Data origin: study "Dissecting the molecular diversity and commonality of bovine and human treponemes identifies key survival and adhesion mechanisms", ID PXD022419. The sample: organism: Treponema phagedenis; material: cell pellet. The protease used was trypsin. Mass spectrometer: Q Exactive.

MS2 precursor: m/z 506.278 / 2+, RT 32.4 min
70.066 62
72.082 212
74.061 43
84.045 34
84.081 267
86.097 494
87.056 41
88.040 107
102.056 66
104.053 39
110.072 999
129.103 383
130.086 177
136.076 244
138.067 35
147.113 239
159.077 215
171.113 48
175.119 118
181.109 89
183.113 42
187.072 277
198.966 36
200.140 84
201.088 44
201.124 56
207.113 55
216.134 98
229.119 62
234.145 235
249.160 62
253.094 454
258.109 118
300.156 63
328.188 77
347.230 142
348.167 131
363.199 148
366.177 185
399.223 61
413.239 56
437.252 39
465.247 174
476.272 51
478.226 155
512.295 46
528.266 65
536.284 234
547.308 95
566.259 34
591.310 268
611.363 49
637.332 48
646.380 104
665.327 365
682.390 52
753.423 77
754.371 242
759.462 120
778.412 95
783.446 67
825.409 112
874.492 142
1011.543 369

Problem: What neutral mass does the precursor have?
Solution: Using (m/z − 1.00728) × 2, the mass is 1010.541 Da.

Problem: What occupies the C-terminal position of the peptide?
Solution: That is lysine (K).

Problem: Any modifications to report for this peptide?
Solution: No, none to report.

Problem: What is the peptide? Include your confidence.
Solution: HDIVAELSK (confident, 99%)

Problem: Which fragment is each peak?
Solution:
- y1, 147.113
- y2, 234.145
- y3, 347.230
- y4, 476.272
- y5, 547.308
- y6, 646.380
- y7, 759.462
- y8, 874.492
- b2, 253.094
- b3, 366.177
- b4, 465.247
- b5, 536.284
- b6, 665.327
- b7, 778.412
- y1-H2O, 129.103
- y1-NH3, 130.086
- y2-H2O, 216.134
- b3-H2O, 348.167
- a4, 437.252
- a6, 637.332
- p, 1011.543
- int. VA, 171.113
- int. LS-H2O, 183.113
- int. AE, 201.088
- int. LS, 201.124
- int. DI, 229.119
- int. VAE, 300.156
- int. DIV, 328.188
- int. DIVA, 399.223
- int. IVAE, 413.239
- V immonium, 72.082
- E-H2O immonium, 84.045
- K-NH3 immonium, 84.081
- L/I immonium, 86.097
- D immonium, 88.040
- E immonium, 102.056
- H immonium, 110.072
Looks chimeric with: DAAYLDTSR (2+), giving y1 175.119, b2 187.072, b3 258.109, y3 363.199, y4 478.226, y5 591.310, y6 754.371, y7 825.409